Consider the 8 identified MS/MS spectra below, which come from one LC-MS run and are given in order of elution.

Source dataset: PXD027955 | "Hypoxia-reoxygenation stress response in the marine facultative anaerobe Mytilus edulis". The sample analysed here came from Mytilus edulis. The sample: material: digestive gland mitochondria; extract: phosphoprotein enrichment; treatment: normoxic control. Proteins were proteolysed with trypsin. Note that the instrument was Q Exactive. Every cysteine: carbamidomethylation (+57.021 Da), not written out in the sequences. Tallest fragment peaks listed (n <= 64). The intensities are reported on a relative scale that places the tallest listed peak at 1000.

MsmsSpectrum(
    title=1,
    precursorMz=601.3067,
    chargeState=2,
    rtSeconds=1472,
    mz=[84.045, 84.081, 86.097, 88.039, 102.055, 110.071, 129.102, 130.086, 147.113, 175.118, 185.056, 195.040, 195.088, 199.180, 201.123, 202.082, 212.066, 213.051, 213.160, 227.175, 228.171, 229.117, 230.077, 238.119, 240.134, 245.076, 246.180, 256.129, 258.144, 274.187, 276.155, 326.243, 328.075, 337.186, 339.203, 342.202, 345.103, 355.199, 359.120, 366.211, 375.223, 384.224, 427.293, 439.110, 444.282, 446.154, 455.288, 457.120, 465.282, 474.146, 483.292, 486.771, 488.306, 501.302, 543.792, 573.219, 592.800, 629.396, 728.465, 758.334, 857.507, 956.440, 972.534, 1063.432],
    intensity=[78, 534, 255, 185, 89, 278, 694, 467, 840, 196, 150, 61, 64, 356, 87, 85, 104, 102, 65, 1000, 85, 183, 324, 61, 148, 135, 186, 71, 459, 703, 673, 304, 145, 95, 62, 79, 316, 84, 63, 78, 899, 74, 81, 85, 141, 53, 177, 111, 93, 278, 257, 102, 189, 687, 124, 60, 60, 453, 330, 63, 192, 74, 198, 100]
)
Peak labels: 147.113 is y1 +K; 246.180 is y2 +V; 444.282 is y4 +PT; 501.302 is y5 +G; 629.396 is y6 +K; 728.465 is y7 +V; 857.507 is y8 +E; 972.534 is y9 +D; 486.771 is y9++; 543.792 is y10++ +N; 230.077 is b2 +DN; 345.103 is b3 +D; 474.146 is b4 +E; 573.219 is b5 +V; 758.334 is b7 +KG; 129.102 is y1-H2O; 130.086 is y1-NH3; 228.171 is y2-H2O; 483.292 is y5-H2O; 212.066 is b2-H2O; 213.051 is b2-NH3; 328.075 is b3-NH3; 457.120 is b4-NH3; 88.039 is a1; 202.082 is a2; 446.154 is a4; 238.119 is int(GPT-H2O); 256.129 is int(GPT); 355.199 is int(GPTV); 359.120 is int(NDE); 384.224 is int(KGPT); 84.045 is imm. E-H2O; 84.081 is imm. K-NH3; 102.055 is imm. E
Rank 1: DNDEVKGPTVK
Assignment confidence: near certain, 99%
Calculated monoisotopic mass: 1200.5986 Da; Precursor mass error: +0.2 ppm; Matched intensity: 52%; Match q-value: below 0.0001; Neutral mass: 1200.599 Da; Order taken from the database: P8-T9

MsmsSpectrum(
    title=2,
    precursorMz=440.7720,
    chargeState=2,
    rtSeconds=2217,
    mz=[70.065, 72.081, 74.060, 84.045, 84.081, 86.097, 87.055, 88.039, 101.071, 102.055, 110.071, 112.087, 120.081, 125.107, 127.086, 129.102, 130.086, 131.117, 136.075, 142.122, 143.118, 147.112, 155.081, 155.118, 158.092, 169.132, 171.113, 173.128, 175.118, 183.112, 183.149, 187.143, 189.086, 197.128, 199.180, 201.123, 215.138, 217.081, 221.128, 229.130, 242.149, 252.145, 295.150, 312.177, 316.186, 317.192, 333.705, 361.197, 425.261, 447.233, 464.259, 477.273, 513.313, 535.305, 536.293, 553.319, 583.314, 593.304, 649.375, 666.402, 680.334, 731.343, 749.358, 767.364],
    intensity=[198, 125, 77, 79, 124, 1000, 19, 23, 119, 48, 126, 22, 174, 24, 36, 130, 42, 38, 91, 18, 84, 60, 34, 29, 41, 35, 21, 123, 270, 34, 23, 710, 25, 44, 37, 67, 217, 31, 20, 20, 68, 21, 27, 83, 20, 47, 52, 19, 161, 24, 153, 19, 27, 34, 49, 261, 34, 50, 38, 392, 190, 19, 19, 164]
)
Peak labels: 175.118 is y1 +R; 312.177 is y2 +H; 425.261 is y3 +I; 553.319 is y4 +Q; 666.402 is y5 +L; 333.705 is y5++; 215.138 is b2 +TL; 158.092 is y1-NH3; 295.150 is y2-NH3; 535.305 is y4-H2O; 536.293 is y4-NH3; 649.375 is y5-NH3; 197.128 is b2-H2O; 74.060 is a1; 187.143 is a2; 242.149 is int(LQ); 84.045 is imm. Q-NH3; 86.097 is imm. L/I; 101.071 is imm. Q; 110.071 is imm. H; 112.087 is imm. R-NH3
Rank 1: TLLQIHR
Assignment confidence: near certain, 99%
Calculated monoisotopic mass: 879.5290 Da; Precursor mass error: +0.5 ppm; Matched intensity: 60%; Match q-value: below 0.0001; Neutral mass: 879.529 Da; Order taken from the database: T1-L2

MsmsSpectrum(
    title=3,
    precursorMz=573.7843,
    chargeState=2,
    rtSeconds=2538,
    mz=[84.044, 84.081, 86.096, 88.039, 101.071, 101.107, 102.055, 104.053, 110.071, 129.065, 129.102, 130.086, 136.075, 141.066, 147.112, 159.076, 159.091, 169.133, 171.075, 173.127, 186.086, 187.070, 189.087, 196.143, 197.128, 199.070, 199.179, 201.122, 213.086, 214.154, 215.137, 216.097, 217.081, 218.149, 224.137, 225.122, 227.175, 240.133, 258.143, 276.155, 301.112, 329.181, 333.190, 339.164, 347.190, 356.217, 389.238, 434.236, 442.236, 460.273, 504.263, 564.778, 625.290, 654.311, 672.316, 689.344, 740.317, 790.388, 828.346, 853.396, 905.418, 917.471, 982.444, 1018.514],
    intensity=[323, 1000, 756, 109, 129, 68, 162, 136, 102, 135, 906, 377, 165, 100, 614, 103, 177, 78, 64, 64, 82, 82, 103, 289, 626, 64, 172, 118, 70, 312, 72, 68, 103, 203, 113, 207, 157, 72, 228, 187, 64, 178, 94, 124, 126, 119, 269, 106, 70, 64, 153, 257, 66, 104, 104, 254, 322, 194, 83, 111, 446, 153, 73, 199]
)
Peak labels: 147.112 is y1 +K; 276.155 is y2 +E; 389.238 is y3 +L; 504.263 is y4 +D; 689.344 is y6 +NA; 790.388 is y7 +T; 905.418 is y8 +D; 129.102 is y1-H2O; 130.086 is y1-NH3; 258.143 is y2-H2O; 672.316 is y6-NH3; 224.137 is b2-H2O; 225.122 is b2-NH3; 339.164 is b3-H2O; 625.290 is b6-H2O; 740.317 is b7-H2O; 853.396 is b8-H2O; 982.444 is b9-H2O; 101.071 is a1; 214.154 is a2; 329.181 is a3; 564.778 is p-H2O++; 159.076 is int(AD-CO); 186.086 is int(NA); 187.070 is int(AD); 189.087 is int(DT-CO); 199.070 is int(DT-H2O); 216.097 is int(TN); 217.081 is int(DT); 301.112 is int(NAD); 84.044 is imm. E-H2O; 84.081 is imm. K-NH3; 86.096 is imm. L/I; 88.039 is imm. D; 101.107 is imm. K; 102.055 is imm. E
Rank 1: QLDTNADLEK
Assignment confidence: near certain, 99%
Calculated monoisotopic mass: 1145.5564 Da; Precursor mass error: -2.1 ppm; Matched intensity: 69%; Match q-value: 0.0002; Neutral mass: 1145.554 Da; Order taken from the database: Q1-L2, N5-A6

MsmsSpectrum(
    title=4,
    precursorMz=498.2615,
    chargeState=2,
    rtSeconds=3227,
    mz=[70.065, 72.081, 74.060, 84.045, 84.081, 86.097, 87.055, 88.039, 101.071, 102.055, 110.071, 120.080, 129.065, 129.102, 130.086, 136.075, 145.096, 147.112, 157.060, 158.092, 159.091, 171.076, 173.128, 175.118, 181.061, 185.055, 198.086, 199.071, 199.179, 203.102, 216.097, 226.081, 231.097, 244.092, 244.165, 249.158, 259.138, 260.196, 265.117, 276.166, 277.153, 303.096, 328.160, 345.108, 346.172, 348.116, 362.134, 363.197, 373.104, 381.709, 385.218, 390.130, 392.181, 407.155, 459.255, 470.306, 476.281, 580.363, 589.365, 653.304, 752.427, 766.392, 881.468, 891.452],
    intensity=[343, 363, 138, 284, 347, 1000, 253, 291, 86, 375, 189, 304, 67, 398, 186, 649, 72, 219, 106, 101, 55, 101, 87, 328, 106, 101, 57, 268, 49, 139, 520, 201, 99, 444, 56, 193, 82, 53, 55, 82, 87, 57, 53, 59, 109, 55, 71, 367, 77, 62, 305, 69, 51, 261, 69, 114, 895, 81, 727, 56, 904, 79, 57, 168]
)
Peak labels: 175.118 is y1 +R; 276.166 is y2 +T; 363.197 is y3 +S; 476.281 is y4 +L; 589.365 is y5 +I; 752.427 is y6 +Y; 881.468 is y7 +E; 244.092 is b2 +NE; 407.155 is b3 +Y; 158.092 is y1-NH3; 259.138 is y2-NH3; 346.172 is y3-NH3; 459.255 is y4-NH3; 226.081 is b2-H2O; 390.130 is b3-NH3; 87.055 is a1; 216.097 is a2; 249.158 is int(YI-CO); 277.153 is int(YI); 74.060 is imm. T; 84.045 is imm. E-H2O; 86.097 is imm. L/I; 102.055 is imm. E; 136.075 is imm. Y
Rank 1: NEYILSTR
Assignment confidence: near certain, 99%
Calculated monoisotopic mass: 994.5084 Da; Precursor mass error: +0.1 ppm; Matched intensity: 60%; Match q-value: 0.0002; Neutral mass: 994.508 Da; Order taken from the database: none

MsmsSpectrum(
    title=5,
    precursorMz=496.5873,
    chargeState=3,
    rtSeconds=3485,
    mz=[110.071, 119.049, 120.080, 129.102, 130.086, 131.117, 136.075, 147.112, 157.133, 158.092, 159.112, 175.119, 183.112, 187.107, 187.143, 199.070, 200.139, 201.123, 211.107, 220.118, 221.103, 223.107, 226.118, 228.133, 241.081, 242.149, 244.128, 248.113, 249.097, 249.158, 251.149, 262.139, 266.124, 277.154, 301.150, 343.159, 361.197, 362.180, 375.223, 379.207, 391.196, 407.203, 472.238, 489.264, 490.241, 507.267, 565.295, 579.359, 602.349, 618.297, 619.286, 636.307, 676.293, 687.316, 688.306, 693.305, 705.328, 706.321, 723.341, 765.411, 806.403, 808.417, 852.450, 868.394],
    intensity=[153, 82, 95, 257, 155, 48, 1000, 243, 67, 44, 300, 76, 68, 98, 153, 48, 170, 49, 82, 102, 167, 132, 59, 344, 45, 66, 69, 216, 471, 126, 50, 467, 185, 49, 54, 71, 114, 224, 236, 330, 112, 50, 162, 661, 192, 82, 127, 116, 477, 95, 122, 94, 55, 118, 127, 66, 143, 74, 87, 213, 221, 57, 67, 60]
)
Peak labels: 147.112 is y1 +K; 262.139 is y2 +D; 375.223 is y3 +L; 489.264 is y4 +N; 602.349 is y5 +I; 765.411 is y6 +Y; 852.450 is y7 +S; 266.124 is b2 +QH; 379.207 is b3 +L; 507.267 is b4 +Q; 636.307 is b5 +E; 723.341 is b6 +S; 129.102 is y1-H2O; 130.086 is y1-NH3; 244.128 is y2-H2O; 472.238 is y4-NH3; 248.113 is b2-H2O; 249.097 is b2-NH3; 361.197 is b3-H2O; 490.241 is b4-NH3; 618.297 is b5-H2O; 619.286 is b5-NH3; 705.328 is b6-H2O; 868.394 is b7-H2O; 200.139 is int(IN-CO); 228.133 is int(IN); 242.149 is int(LQ); 249.158 is int(YI-CO); 251.149 is int(HL); 277.154 is int(YI); 343.159 is int(NLD); 391.196 is int(YIN); 110.071 is imm. H; 136.075 is imm. Y
Rank 1: QHLQESYINLDK
Assignment confidence: near certain, 99%
Calculated monoisotopic mass: 1486.7416 Da; Precursor mass error: -1.0 ppm; Matched intensity: 71%; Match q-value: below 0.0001; Neutral mass: 1486.740 Da; Order taken from the database: Q1-H2

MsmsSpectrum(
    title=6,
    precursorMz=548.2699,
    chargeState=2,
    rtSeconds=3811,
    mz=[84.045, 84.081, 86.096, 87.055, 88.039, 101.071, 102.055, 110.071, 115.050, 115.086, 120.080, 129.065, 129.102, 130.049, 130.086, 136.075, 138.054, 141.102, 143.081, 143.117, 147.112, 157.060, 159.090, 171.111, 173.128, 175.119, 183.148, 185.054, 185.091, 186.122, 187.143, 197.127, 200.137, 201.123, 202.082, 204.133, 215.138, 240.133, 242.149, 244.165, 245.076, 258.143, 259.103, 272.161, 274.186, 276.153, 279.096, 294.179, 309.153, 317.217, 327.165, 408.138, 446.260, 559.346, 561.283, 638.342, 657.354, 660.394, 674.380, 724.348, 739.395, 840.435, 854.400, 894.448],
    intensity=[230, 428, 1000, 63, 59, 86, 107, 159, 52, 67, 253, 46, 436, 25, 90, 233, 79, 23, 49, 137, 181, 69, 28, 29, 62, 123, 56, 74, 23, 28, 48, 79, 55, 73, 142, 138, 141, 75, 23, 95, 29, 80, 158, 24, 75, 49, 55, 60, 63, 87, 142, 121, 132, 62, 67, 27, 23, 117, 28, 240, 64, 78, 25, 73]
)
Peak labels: 147.112 is y1 +K; 204.133 is y2 +G; 317.217 is y3 +I; 446.260 is y4 +E; 561.283 is y5 +D; 724.348 is y6 +Y; 894.448 is y8 +GI; 202.082 is b2 +SN; 259.103 is b3 +G; 129.102 is y1-H2O; 130.086 is y1-NH3; 186.122 is y2-H2O; 185.054 is b2-NH3; 408.138 is int(YDE); 84.045 is imm. E-H2O; 84.081 is imm. K-NH3; 86.096 is imm. L/I; 87.055 is imm. N; 88.039 is imm. D; 102.055 is imm. E; 136.075 is imm. Y
Rank 1: SNGIYDEIGK
Assignment confidence: near certain, 99%
Calculated monoisotopic mass: 1094.5244 Da; Precursor mass error: +0.8 ppm; Matched intensity: 58%; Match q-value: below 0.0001; Neutral mass: 1094.525 Da; Order taken from the database: S1-N2

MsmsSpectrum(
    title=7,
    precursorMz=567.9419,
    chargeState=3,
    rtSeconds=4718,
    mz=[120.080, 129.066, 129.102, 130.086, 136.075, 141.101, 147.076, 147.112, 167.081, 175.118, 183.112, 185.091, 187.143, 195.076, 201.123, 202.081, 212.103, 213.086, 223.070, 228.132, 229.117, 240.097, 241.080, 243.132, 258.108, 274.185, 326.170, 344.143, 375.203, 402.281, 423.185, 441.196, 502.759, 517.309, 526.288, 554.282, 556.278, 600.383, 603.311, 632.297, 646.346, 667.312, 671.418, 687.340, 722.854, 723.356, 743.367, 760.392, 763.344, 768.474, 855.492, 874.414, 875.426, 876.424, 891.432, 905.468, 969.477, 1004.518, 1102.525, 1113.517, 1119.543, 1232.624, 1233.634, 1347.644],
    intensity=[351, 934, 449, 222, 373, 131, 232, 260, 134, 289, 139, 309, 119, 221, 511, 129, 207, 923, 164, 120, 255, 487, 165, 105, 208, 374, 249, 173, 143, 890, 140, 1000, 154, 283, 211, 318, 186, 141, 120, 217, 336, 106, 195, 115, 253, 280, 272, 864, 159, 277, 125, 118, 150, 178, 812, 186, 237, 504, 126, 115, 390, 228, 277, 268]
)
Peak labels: 147.112 is y1 +K; 402.281 is y3 +VR; 517.309 is y4 +D; 646.346 is y5 +E; 760.392 is y6 +N; 891.432 is y7 +M; 1004.518 is y8 +L; 502.759 is y8++; 1119.543 is y9 +D; 1232.624 is y10 +L; 1347.644 is y11 +D; 722.854 is y12++ +P; 258.108 is b2 +EQ; 129.102 is y1-H2O; 130.086 is y1-NH3; 743.367 is y6-NH3; 874.414 is y7-NH3; 1102.525 is y9-NH3; 240.097 is b2-H2O; 241.080 is b2-NH3; 326.170 is int(PDL); 344.143 is int(DLD); 441.196 is int(PDLD); 554.282 is int(PDLDL); 723.356 is y12++ M+1; 1233.634 is y10 M+1
Rank 1: EQPDLDLMNEDVRK
Assignment confidence: near certain, 99%
Calculated monoisotopic mass: 1700.8039 Da; Precursor mass error: -0.0 ppm; Matched intensity: 52%; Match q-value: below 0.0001; Neutral mass: 1700.804 Da; Order taken from the database: E1-Q2, V12-R13

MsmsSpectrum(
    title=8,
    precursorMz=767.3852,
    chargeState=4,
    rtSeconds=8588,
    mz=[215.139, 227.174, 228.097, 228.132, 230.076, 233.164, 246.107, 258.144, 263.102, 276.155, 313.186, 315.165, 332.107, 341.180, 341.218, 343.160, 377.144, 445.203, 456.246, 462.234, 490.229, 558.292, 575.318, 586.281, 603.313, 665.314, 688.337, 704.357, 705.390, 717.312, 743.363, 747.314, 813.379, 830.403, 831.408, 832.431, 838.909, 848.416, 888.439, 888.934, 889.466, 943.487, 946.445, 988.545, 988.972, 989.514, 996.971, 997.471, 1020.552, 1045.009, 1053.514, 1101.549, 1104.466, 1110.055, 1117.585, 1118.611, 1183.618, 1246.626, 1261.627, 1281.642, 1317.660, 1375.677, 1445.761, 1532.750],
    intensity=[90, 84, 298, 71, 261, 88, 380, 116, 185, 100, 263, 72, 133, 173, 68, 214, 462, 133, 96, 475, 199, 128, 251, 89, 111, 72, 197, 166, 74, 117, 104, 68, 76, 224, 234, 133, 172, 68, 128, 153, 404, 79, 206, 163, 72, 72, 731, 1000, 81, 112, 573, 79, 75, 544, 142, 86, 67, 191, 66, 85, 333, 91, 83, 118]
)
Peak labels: 276.155 is y2 +EK; 462.234 is y3 +W; 575.318 is y4 +L; 704.357 is y5 +E; 988.545 is y8 +VGK; 1117.585 is y9 +E; 1246.626 is y10 +E; 1317.660 is y11 +A; 1445.761 is y12 +K; 888.934 is y15++ +DES; 946.445 is y16++ +D; 996.971 is y17++ +T; 1053.514 is y18++ +I; 1110.055 is y19++ +L; 246.107 is b3 +SGT; 848.416 is b8; 258.144 is y2-H2O; 445.203 is y3-NH3; 558.292 is y4-NH3; 1101.549 is y19-NH3++; 228.097 is b3-H2O; 341.180 is b4-H2O; 717.312 is b7-H2O; 830.403 is b8-H2O; 943.487 is b9-H2O; 215.139 is int(TI); 227.174 is int(IL); 228.132 is int(NI); 230.076 is int(DN); 263.102 is int(FD); 315.165 is int(GKE); 332.107 is int(TDD); 341.218 is int(NIL); 343.160 is int(DNI); 377.144 is int(FDN); 456.246 is int(DNIL); 490.229 is int(IFDN); 831.408 is b8-H2O M+1; 997.471 is y17++ M+1
Rank 1: SGTIFDNILITDDESKAEEVGKELWEK
Assignment confidence: near certain, 99%
Calculated monoisotopic mass: 3065.5081 Da; Precursor mass error: +1.2 ppm; Matched intensity: 76%; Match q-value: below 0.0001; Neutral mass: 3065.512 Da; Order taken from the database: S1-T3, I4-I8, D13-S15, V20-K22, E26-K27